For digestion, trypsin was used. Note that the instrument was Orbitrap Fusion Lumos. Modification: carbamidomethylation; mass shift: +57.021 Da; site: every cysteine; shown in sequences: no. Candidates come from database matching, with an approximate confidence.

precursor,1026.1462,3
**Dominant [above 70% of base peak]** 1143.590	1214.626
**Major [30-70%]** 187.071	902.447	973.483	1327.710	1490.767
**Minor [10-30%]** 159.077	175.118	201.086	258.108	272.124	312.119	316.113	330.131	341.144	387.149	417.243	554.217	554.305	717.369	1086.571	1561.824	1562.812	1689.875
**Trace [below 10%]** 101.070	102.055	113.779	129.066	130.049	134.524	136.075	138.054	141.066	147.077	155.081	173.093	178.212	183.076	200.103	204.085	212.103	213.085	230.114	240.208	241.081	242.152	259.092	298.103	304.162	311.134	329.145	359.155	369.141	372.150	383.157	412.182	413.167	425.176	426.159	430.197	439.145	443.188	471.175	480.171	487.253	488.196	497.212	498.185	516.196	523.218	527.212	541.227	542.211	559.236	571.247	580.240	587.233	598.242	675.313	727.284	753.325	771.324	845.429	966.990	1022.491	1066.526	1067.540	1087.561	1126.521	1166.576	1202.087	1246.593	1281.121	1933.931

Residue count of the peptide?
Number of residues: 30.

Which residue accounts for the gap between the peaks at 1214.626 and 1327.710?
Between the peaks lies a gap of 113.084, matching leucine or isoleucine (L/I), for which the residue mass is 113.084.

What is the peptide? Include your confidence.
1) GEEAEASAAEAQGGEQAYLAGLAGQYHLER (very high, 99%)

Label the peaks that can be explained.
101.070 is imm. Q | 102.055 is imm. E | 129.066 is int. AG | 136.075 is imm. Y | 159.077 is a2 | 173.093 is int. EA-CO | 175.118 is y1 | 183.076 is int. EA-H2O | 187.071 is b2 | 200.103 is int. AQ | 201.086 is int. EA | 212.103 is int. ASA-H2O | 230.114 is int. ASA | 241.081 is int. EE-H2O | 242.152 is int. LAG | 258.108 is int. EQ | 259.092 is int. EE | 272.124 is int. AEA | 298.103 is b3-H2O | 304.162 is y2 | 311.134 is int. EAQ-H2O | 312.119 is int. EEA-H2O | 316.113 is b3 | 329.145 is int. EAQ | 330.131 is int. EEA | 359.155 is a4 | 369.141 is b4-H2O | 372.150 is int. QGGE | 387.149 is b4 | 417.243 is y3 | 487.253 is y8++ | 488.196 is a5 | 498.185 is b5-H2O | 516.196 is b5 | 554.305 is y4 | 559.236 is a6 | 587.233 is b6 | 717.369 is y5 | 727.284 is b8-H2O | 845.429 is y6 | 902.447 is y7 | 966.990 is y18++ | 973.483 is y8 | 1022.491 is y19-NH3++ | 1066.526 is y20++ | 1086.571 is y9 | 1143.590 is y10 | 1166.576 is y22++ | 1202.087 is y23++ | 1214.626 is y11 | 1281.121 is y25++ | 1327.710 is y12 | 1490.767 is y13 | 1561.824 is y14 | 1689.875 is y15

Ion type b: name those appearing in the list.
b2, b3, b4, b5 and b6.

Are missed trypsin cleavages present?
Count: 0.

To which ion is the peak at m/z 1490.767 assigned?
What appears at m/z 1490.767 is y13, namely the last 13 residues (YLAGLAGQYHLER), charge 1+.